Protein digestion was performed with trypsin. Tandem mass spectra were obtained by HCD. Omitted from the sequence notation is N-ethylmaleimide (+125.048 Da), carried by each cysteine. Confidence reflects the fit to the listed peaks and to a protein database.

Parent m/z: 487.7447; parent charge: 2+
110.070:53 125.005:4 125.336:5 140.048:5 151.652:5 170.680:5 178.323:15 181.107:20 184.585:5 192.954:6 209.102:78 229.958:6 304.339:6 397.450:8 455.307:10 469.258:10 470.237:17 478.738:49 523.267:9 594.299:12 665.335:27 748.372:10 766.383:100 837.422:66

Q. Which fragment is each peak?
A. imm. H 110.07; a2 181.11; b2 209.10; p-H2O^2 478.74; y5 523.27; y6 594.30; y7 665.34; y8-H2O 748.37; y8 766.38; y9 837.42

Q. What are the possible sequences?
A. HATAASFGGR
How sure: 0.99
Next best: nothing close

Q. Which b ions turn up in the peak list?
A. b2.

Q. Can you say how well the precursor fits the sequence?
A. That is an error of +1.9 ppm, since the calculated m/z is 487.7438.

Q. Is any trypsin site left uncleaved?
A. No.

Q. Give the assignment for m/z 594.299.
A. m/z 594.299: y6, the last 6 residues (ASFGGR), charge 1+.